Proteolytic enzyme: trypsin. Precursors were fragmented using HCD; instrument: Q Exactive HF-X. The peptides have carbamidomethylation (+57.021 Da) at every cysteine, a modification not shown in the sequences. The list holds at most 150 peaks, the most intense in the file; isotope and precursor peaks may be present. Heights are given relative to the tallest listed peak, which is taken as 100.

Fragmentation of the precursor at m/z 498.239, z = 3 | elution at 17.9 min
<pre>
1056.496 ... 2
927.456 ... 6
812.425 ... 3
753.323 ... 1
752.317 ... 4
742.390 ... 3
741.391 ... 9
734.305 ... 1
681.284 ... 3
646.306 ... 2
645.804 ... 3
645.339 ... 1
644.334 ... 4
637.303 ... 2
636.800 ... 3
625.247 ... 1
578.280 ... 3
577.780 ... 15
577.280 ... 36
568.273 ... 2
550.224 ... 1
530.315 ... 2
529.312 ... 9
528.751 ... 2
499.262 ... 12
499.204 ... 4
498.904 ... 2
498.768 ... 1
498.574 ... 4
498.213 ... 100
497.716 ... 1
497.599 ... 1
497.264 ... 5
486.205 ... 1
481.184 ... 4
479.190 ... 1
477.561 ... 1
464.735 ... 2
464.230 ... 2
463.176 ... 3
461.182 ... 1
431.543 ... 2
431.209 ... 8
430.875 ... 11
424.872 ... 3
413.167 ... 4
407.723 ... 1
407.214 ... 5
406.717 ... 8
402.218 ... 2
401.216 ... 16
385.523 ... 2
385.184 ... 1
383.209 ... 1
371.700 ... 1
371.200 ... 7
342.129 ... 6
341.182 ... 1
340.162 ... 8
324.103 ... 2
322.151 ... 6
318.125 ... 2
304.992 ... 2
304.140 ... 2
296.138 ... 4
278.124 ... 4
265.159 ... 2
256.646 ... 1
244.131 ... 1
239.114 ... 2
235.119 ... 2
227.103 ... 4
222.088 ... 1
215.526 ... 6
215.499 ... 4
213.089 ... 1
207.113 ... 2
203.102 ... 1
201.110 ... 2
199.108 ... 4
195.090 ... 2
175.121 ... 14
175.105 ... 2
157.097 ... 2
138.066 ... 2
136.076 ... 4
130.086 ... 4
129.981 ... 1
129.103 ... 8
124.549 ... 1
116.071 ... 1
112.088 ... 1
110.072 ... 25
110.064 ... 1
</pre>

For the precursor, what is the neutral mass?
Result 1491.695 Da; calc: (m/z − 1.00728) × 3.

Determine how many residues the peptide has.
It has 13 residues.

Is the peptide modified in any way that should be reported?
No, there is none to report.

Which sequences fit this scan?
1. TTHPEDAPDKPER, 99%

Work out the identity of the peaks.
y10^2 (577.280) | immonium H (110.072) | y3 (401.216) | y10^2+i (577.780) | y1 (175.121) | y11^3 (430.875) | y4 (529.312) | y6 (741.391) | y7^2 (406.717) | b3 (340.162) | y11^3+i (431.209) | y6^2 (371.200) | b3-18 (322.151) | y8 (927.456) | PED internal (342.129) | y5 (644.334) | PEDA internal (413.167) | PE-28 internal (199.108) | PE internal (227.103) | b7 (752.317) | y7 (812.425) | y11^2 (645.804) | b6 (681.284) | y10^2+2i (578.280) | y11-18^2 (636.800) | y6+i (742.390) | TH internal (239.114) | y9 (1056.496) | y11^2+i (646.306) | y10-18^2 (568.273) | y8^2 (464.230) | y4+i (530.315) | y3+i (402.218) | y9^2 (528.751) | HP internal (235.119) | y8^2+i (464.735) | y11^3+2i (431.543) | y4^2 (265.159) | y11-18^2+i (637.303) | y3^2 (201.110) | a2 (175.105) | HPED internal (479.190) | PDK internal (341.182) | PEDAPD internal (625.247) | immonium R-17 (112.088) | y5+i (645.339) | PD internal (213.089) | DK internal (244.131) | b7+i (753.323) | y4-17^2 (256.646) | b2 (203.102) | y6^2+i (371.700) | y3-18 (383.209) | b7-18 (734.305)